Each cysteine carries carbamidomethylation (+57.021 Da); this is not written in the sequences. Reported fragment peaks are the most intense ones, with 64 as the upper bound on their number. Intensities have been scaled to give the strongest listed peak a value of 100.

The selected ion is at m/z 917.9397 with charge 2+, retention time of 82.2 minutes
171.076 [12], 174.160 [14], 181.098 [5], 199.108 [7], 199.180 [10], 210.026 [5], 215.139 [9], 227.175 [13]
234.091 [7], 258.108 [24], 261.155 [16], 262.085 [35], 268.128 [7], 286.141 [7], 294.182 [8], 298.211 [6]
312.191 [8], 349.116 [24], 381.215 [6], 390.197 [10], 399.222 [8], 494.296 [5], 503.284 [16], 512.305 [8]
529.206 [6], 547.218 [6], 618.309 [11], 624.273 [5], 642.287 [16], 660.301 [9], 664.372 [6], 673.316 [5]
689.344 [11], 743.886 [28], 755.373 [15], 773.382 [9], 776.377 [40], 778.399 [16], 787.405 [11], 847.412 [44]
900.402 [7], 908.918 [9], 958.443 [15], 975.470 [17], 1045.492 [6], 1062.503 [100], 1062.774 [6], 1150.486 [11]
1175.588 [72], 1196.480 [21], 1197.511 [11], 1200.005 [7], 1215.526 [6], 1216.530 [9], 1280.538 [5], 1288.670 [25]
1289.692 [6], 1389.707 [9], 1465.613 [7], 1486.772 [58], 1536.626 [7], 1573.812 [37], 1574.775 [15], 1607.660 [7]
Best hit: TCSPTLLSQASADLENK, 0.99
Formula: C75H127N21O30S | Monoisotopic mass: 1833.8778 Da | Precursor error: -7.1 ppm | Matched intensity: 77% | Bonds covered: 14 of 16 | Neutral mass: 1833.865 Da | Order taken from the database: T1-C2, N16-K17
Assigned peaks:
171.076 [12] "unassigned", 174.160 [14] "unassigned", 181.098 [5] "internal-PT-H2O", 199.108 [7] "internal-PT", 199.180 [10] "internal-LL-CO", 210.026 [5] "unassigned", 215.139 [9] "internal-TL", 227.175 [13] "internal-LL"
234.091 [7] "a2+", 258.108 [24] "unassigned", 261.155 [16] "y2+", 262.085 [35] "b2+", 268.128 [7] "internal-SPT-H2O", 286.141 [7] "internal-SPT", 294.182 [8] "internal-PTL-H2O", 298.211 [6] "unassigned"
312.191 [8] "internal-PTL", 349.116 [24] "b3+", 381.215 [6] "unassigned", 390.197 [10] "y3+", 399.222 [8] "internal-SPTL", 494.296 [5] "unassigned", 503.284 [16] "y4+", 512.305 [8] "internal-PTLLS"
529.206 [6] "b5-H2O+", 547.218 [6] "b5+", 618.309 [11] "y5+", 624.273 [5] "unassigned", 642.287 [16] "b6-H2O+", 660.301 [9] "b6+", 664.372 [6] "unassigned", 673.316 [5] "unassigned"
689.344 [11] "y6+", 743.886 [28] "y14++", 755.373 [15] "b7-H2O+", 773.382 [9] "b7+", 776.377 [40] "y7+", 778.399 [16] "y15-H2O++", 787.405 [11] "y15++", 847.412 [44] "y8+"
900.402 [7] "unassigned", 908.918 [9] "unassigned", 958.443 [15] "y9-NH3+", 975.470 [17] "y9+", 1045.492 [6] "unassigned", 1062.503 [100] "y10+", 1062.774 [6] "unassigned", 1150.486 [11] "unassigned"
1175.588 [72] "y11+", 1196.480 [21] "unassigned", 1197.511 [11] "unassigned", 1200.005 [7] "unassigned", 1215.526 [6] "unassigned", 1216.530 [9] "unassigned", 1280.538 [5] "unassigned", 1288.670 [25] "y12+"
1289.692 [6] "unassigned", 1389.707 [9] "y13+", 1465.613 [7] "unassigned", 1486.772 [58] "y14+", 1536.626 [7] "unassigned", 1573.812 [37] "y15+", 1574.775 [15] "unassigned", 1607.660 [7] "unassigned"

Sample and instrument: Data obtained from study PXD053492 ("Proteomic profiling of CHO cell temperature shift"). The sample was taken from Cricetulus griseus. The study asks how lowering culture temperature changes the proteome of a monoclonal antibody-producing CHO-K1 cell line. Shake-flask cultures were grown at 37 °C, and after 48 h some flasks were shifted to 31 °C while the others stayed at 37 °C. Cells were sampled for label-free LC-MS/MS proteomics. Peptides were generated by digestion with trypsin. Peptides were fragmented with HCD and the spectra were recorded on Orbitrap Eclipse.